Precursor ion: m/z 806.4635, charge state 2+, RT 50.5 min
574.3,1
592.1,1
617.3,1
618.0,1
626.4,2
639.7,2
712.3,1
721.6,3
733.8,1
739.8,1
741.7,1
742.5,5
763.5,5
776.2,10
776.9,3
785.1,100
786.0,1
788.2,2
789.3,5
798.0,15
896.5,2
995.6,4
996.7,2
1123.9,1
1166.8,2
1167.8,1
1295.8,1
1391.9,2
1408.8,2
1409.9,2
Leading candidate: LINERGNVVK(carb)EIGK [uncertain]
Assigned peaks:
mz,ion
896.5,b8
995.6,b9
996.7,b9 iso1
1408.8,b12

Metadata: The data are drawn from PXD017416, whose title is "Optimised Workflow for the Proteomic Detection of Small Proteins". The sample was obtained from Bacillus subtilis subsp. subtilis str. 168. Proteolysis was carried out with trypsin. Spectra were acquired by CID fragmentation. The fragment scans are low resolution (about ±0.5 m/z).